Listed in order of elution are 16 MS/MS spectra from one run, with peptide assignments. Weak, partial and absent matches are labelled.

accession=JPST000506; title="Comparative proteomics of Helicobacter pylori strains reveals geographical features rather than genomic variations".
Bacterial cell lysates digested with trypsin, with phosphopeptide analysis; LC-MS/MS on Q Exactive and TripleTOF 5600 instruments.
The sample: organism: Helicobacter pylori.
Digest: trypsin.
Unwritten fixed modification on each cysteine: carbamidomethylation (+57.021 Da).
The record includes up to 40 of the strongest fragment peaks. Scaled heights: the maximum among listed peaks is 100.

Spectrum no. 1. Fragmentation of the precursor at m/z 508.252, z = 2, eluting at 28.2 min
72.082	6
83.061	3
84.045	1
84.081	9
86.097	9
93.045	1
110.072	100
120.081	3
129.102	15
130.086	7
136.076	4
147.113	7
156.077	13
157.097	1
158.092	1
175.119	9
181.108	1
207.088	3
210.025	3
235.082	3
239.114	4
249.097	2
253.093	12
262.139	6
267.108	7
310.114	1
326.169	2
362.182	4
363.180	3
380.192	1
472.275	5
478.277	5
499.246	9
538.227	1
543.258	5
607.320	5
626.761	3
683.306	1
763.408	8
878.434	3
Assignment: HN[+0.9840]GVEFGVR, probability 99%
Molecular formula: C44H66N14O14 | Theoretical neutral mass: 1014.4883 Da | Intensity explained: 64% | Order taken from the database: F6-V8
Assignments:
Imm-V 72.082
Imm-E-H2O 84.045
Imm-H 110.072
Imm-F 120.081
int(GV-CO) 129.102
int(GV) 157.097
y(1)-NH3 158.092
y(1) 175.119
b(2)-H2O 235.082
b(2) 253.093
b(3) 310.114
y(4) 478.277
p-H2O²⁺ 499.246
b(5) 538.227
y(5) 607.320
y(7) 763.408
y(8) 878.434

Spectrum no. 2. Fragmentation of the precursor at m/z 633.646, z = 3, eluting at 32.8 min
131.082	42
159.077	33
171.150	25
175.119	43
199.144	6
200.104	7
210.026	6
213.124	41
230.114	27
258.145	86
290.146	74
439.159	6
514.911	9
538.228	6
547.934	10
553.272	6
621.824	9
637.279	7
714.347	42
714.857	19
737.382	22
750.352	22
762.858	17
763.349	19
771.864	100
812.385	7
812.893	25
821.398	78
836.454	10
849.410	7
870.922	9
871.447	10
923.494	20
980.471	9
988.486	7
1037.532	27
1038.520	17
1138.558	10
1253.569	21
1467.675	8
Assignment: SAVVN[+0.9840]GEHVTITERDDR, probability 90%
Molecular formula: C77H127N25O31 | Theoretical neutral mass: 1897.9130 Da | Intensity explained: 62% | Order taken from the database: S1-A2, G6-D15
Assignments:
a(2) 131.082
b(2) 159.077
int(VV-CO) 171.150
y(1) 175.119
int(VV) 199.144
b(3) 258.145
y(2) 290.146
int(N[+0.9840]GEH) 439.159
y(14)³⁺ 547.934
y(12)²⁺ 714.347
y(13)-H2O²⁺ 762.858
y(13)-NH3²⁺ 763.349
y(13)²⁺ 771.864
y(14)-H2O²⁺ 812.385
y(14)²⁺ 821.398

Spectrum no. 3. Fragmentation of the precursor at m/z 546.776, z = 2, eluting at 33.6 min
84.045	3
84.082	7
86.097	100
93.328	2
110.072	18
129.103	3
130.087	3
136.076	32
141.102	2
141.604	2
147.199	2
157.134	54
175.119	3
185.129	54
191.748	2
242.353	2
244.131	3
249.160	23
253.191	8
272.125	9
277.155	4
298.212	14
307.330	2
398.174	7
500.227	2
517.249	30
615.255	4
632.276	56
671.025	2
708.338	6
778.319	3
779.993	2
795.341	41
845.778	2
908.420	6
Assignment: LALYN[+0.9840]NNNR, probability 90%; else IALYN[+0.9840]NNNR, probability 5%
Leucine and isoleucine cannot be told apart here.
Molecular formula: C46H73N15O16 | Theoretical neutral mass: 1091.5360 Da | Intensity explained: 85% | Order taken from the database: L1-A2
Assignments for the first candidate:
Imm-L/I 86.097
Imm-Y 136.076
a(2) 157.134
y(1) 175.119
b(2) 185.129
int(LY-CO) 249.160
int(LY) 277.155
b(3) 298.212
y(6)²⁺ 398.174
y(4)-NH3 500.227
y(4) 517.249
y(5)-NH3 615.255
y(5) 632.276
y(6)-NH3 778.319
y(6) 795.341
y(7) 908.420

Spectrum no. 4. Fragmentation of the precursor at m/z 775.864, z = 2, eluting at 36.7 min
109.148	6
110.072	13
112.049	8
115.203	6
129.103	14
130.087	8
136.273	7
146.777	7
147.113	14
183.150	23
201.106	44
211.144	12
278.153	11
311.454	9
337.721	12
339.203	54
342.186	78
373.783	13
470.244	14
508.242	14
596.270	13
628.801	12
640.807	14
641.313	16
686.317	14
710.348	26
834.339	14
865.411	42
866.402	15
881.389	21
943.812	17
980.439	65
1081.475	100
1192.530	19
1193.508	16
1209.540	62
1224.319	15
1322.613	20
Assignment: MPIQTN[+0.9840]QTQTEMK, probability 90%; else MPIQTNQ[+0.9840]TQTEMK, probability 5%
The site of the modification is ambiguous.
Molecular formula: C63H107N17O24S2 | Theoretical neutral mass: 1549.7116 Da | Intensity explained: 75% | Order taken from the database: Q7-Q9, T10-E11
Assignments for the first candidate:
y(1)-H2O 129.103
y(1)-NH3 130.087
y(1) 147.113
int(PI-CO) 183.150
a(2) 201.106
int(PI) 211.144
y(2) 278.153
int(PIQ) 339.203
b(3) 342.186
b(4) 470.244
y(4) 508.242
y(10)-H2O²⁺ 596.270
b(6) 686.317
y(12)²⁺ 710.348
y(7) 865.411
y(8) 980.439
y(9) 1081.475
y(10)-NH3 1192.530
y(10) 1209.540
y(11) 1322.613

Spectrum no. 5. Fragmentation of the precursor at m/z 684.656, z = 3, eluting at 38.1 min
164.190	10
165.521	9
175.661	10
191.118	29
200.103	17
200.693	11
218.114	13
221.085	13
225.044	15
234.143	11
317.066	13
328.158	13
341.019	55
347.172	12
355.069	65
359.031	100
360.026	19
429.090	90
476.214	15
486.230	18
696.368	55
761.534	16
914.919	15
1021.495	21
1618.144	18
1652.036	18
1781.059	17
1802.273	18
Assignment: AFQEAQQNNPNNPIN[-17.0265]NQK, probability 15%; else AFQEAQQNNPNNPINN[-17.0265]QK, probability 15%; else AFQEAQQNNPNNPINNQ[-17.0265]K, probability 5%; else another sequence or form, probability 65%
The site of the modification is ambiguous.
Assignments for the first candidate:
a(2) 191.118
b(3) 347.172
b(4) 476.214
y(4) 486.230
y(6) 696.368

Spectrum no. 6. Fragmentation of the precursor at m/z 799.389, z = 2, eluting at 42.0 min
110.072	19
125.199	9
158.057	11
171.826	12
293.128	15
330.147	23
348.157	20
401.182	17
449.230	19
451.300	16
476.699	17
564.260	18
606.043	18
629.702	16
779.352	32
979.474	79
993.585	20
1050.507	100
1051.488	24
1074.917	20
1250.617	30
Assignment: VTM[+15.9949]SLASINTN[+0.9840]SNTK, probability 80%; else another sequence or form, probability 20%
Assignments:
b(3)-H2O 330.147
b(3) 348.157
y(4) 449.230
y(5) 564.260
y(7) 779.352
y(9) 979.474
y(10) 1050.507
y(12) 1250.617

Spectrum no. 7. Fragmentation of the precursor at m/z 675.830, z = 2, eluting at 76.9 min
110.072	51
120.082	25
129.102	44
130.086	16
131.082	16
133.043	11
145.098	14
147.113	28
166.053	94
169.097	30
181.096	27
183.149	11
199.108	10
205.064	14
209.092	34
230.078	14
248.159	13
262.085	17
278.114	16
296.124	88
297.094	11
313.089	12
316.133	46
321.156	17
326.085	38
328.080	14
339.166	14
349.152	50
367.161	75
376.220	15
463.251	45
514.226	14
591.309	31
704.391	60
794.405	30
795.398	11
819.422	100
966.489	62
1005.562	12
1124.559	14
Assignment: EPSAFDLQSGATK, probability 99%
Molecular formula: C58H91N15O22 | Theoretical neutral mass: 1349.6463 Da | Intensity explained: 54% | Termini: one end was not made by the enzyme | Order taken from the database: E1-P2, S3-A4, G10-A11
Assignments:
Imm-F 120.082
y(1)-H2O 129.102
y(1)-NH3 130.086
y(1) 147.113
a(2) 199.108
b(2)-H2O 209.092
y(2) 248.159
b(3)-H2O 296.124
b(4)-H2O 367.161
y(4) 376.220
y(5) 463.251
b(5)-H2O 514.226
y(6) 591.309
y(7) 704.391
y(8) 819.422
y(9) 966.489
y(11) 1124.559

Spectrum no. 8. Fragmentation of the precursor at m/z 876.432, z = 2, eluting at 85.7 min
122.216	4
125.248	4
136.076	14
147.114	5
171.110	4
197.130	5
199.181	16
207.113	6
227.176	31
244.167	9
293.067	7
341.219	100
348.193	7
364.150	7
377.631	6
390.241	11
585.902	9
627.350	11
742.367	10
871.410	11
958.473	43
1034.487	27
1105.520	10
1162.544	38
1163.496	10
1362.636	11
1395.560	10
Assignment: ILYAEGAYEN[+0.9840]SAQPPK, probability 95%
Molecular formula: C79H118N18O27 | Theoretical neutral mass: 1750.8414 Da | Intensity explained: 75% | Order taken from the database: A4-E5, S11-Q13
Assignments:
Imm-Y 136.076
y(1) 147.114
a(2) 199.181
b(2) 227.176
y(2) 244.167
y(3) 341.219
int(LYA) 348.193
int(YAE) 364.150
b(3) 390.241
y(6) 627.350
y(7) 742.367
y(8) 871.410
y(9) 1034.487
y(10) 1105.520
y(11) 1162.544
y(13) 1362.636

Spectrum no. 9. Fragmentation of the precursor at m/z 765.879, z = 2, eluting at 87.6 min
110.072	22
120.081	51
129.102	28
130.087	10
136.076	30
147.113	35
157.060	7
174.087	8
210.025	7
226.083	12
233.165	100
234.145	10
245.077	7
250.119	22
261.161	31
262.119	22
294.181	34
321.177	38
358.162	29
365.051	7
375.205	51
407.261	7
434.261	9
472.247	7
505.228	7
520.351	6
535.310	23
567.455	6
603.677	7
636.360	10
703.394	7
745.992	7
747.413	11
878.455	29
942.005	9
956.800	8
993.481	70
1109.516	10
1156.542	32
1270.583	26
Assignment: IFNYN[+0.9840]NQTTISSK, probability 95%
Molecular formula: C67H103N17O24 | Theoretical neutral mass: 1529.7362 Da | Intensity explained: 71% | Order taken from the database: I1-F2, N6-Q7
Assignments:
Imm-F 120.081
y(1)-H2O 129.102
y(1)-NH3 130.087
Imm-Y 136.076
y(1) 147.113
a(2) 233.165
y(2) 234.145
b(2) 261.161
int(FN) 262.119
y(3) 321.177
b(3) 375.205
y(4) 434.261
y(5) 535.310
y(6) 636.360
y(8) 878.455
y(9) 993.481
y(10) 1156.542
y(11) 1270.583

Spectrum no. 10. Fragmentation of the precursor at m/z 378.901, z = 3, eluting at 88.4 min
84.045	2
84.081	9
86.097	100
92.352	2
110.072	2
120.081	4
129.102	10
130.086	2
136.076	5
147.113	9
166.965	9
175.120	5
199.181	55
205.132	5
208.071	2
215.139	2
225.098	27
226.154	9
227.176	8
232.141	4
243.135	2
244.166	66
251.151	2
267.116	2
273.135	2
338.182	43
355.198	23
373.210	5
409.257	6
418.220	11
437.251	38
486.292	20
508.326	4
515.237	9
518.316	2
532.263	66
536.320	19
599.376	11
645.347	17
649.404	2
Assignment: SHLVVLIEPK, probability 99%
Molecular formula: C53H91N13O14 | Theoretical neutral mass: 1133.6808 Da | Intensity explained: 77% | Termini: one end was not made by the enzyme | Order taken from the database: S1-H2
Assignments:
Imm-E-H2O 84.045
Imm-K-NH3 84.081
Imm-L/I 86.097
Imm-H 110.072
y(1)-H2O 129.102
y(1)-NH3 130.086
y(1) 147.113
int(LI-CO) 199.181
int(IE-CO) 215.139
b(2) 225.098
y(2)-H2O 226.154
int(LI) 227.176
int(IE) 243.135
y(2) 244.166
int(HL) 251.151
b(3) 338.182
y(3)-H2O 355.198
y(3) 373.210
a(4) 409.257
b(4) 437.251
y(4) 486.292
a(5) 508.326
b(5) 536.320
y(5) 599.376
b(6) 649.404

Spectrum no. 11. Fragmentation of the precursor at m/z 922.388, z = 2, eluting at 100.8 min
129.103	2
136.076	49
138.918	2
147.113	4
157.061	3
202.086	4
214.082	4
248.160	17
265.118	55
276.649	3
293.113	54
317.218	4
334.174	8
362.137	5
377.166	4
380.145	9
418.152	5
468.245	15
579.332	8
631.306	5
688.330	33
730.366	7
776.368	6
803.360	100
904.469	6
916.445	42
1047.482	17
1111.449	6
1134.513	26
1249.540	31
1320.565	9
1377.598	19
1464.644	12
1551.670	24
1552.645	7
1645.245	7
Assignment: YESSGADSMIN[+0.9840]GYGYTK, probability 99%
Molecular formula: C79H114N18O31S | Theoretical neutral mass: 1842.7618 Da | Intensity explained: 83% | Order taken from the database: Y1-E2, G5-A6, G14-Y15
Assignments:
y(1)-H2O 129.103
Imm-Y 136.076
y(1) 147.113
y(2) 248.160
a(2) 265.118
b(2) 293.113
b(3)-H2O 362.137
b(3) 380.145
y(4) 468.245
y(5) 631.306
y(6) 688.330
y(7) 803.360
y(8) 916.445
y(9) 1047.482
y(10) 1134.513
y(11) 1249.540
y(13) 1377.598
y(15) 1551.670

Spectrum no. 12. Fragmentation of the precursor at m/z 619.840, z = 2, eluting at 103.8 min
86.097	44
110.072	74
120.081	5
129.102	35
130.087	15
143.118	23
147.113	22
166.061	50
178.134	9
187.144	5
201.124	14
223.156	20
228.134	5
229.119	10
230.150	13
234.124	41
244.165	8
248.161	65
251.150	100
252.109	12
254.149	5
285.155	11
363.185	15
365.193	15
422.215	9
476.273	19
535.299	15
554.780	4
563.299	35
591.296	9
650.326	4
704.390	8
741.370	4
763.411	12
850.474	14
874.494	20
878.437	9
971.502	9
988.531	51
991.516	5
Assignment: IHNGLLDLN[+0.9840]TK, probability 99%
Molecular formula: C54H91N15O18 | Theoretical neutral mass: 1237.6667 Da | Intensity explained: 79% | Order taken from the database: none
Assignments:
Imm-L/I 86.097
Imm-H 110.072
y(1)-H2O 129.102
y(1)-NH3 130.087
y(1) 147.113
int(LD-CO) 201.124
a(2) 223.156
int(LD) 229.119
y(2)-H2O 230.150
y(2) 248.161
b(2) 251.150
int(HN) 252.109
int(NGL) 285.155
y(3) 363.185
b(3) 365.193
b(4) 422.215
y(4) 476.273
b(5) 535.299
y(10)-NH3²⁺ 554.780
y(10)²⁺ 563.299
y(5) 591.296
y(6) 704.390
b(7) 763.411
y(8) 874.494
y(9)-NH3 971.502
y(9) 988.531
b(9) 991.516

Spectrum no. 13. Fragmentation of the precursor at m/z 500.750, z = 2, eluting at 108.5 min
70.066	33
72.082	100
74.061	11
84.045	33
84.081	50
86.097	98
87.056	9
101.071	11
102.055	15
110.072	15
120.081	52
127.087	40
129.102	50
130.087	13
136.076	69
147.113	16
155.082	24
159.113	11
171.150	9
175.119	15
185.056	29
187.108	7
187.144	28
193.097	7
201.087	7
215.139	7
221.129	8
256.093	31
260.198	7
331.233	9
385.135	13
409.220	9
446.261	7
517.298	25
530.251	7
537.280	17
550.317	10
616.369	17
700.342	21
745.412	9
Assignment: SN[-17.0265]AEVADALK, probability 75%; else another sequence or form, probability 25%
Assignments:
Imm-V 72.082
Imm-E-H2O 84.045
Imm-K-NH3 84.081
Imm-L/I 86.097
Imm-E 102.055
y(1)-H2O 129.102
y(1)-NH3 130.087
y(1) 147.113
b(2) 185.056
b(3) 256.093
y(2) 260.198
y(3) 331.233
b(4) 385.135
y(4) 446.261
y(5) 517.298
y(6) 616.369
y(7) 745.412

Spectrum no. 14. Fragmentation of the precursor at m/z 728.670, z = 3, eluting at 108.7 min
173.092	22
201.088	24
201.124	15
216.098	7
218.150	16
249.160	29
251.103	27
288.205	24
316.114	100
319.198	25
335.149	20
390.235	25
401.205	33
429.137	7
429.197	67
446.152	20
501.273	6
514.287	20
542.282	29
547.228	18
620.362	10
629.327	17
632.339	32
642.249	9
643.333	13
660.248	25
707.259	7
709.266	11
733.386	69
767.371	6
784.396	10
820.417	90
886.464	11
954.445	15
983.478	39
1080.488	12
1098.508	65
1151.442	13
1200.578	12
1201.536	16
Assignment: AEDLITNN[+0.9840]DVDYSTNQATAK, probability 55%; else AEDLITN[+0.9840]NDVDYSTNQATAK, probability 40%
The site of the modification is ambiguous.
Species: Helicobacter pylori
Assignments for the first candidate:
a(2) 173.092
b(2) 201.088
y(2)-NH3 201.124
int(TN) 216.098
y(2) 218.150
int(YS) 251.103
b(3) 316.114
y(3) 319.198
y(4) 390.235
a(4) 401.205
b(4) 429.197
int(TNN[+0.9840]D) 446.152
y(5)-NH3 501.273
a(5) 514.287
b(5) 542.282
y(6) 632.339
b(6) 643.333
y(7) 733.386
y(8) 820.417
y(9) 983.478
y(10)-H2O 1080.488
y(10) 1098.508

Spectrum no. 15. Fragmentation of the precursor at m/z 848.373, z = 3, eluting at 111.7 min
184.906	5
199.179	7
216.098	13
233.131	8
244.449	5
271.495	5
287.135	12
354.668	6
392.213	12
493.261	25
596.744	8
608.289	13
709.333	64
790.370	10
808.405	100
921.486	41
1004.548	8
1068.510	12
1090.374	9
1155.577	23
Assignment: TNASDENEDNLNASM[+15.9949]IVTDTSTGK, probability 75%; else TNASNEDEDNLNASM[+15.9949]IVTDTSTGK, probability 15%
More than one peptide fits the precursor and some of the fragments.
Assignments for the first candidate:
b(2) 216.098
b(3) 287.135
y(4) 392.213
y(5) 493.261
y(6) 608.289
y(7) 709.333
y(8) 808.405
y(9) 921.486
y(10) 1068.510
b(10) 1090.374

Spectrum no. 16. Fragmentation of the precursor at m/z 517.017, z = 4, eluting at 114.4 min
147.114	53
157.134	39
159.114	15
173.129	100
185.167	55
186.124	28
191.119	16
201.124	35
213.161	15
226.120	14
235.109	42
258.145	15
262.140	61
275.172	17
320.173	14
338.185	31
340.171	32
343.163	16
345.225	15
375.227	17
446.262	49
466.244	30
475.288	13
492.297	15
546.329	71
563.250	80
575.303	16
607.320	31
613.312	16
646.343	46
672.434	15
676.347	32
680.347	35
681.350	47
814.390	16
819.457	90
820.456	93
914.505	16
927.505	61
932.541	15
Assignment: SLHQFGTETHPAIAEALDK, probability 90%
Molecular formula: C91H141N25O30 | Theoretical neutral mass: 2064.0276 Da | Intensity explained: 37% | Species: Helicobacter pylori | Termini: one end was not made by the enzyme | Order taken from the database: S1-L2, G6-H10, P11-I13
Assignments:
y(1) 147.114
a(2) 173.129
b(2) 201.124
y(2) 262.140
b(3)-H2O 320.173
b(3) 338.185
y(3) 375.227
y(4) 446.262
b(4) 466.244
y(5) 575.303
b(5) 613.312
y(6) 646.343
y(9) 927.505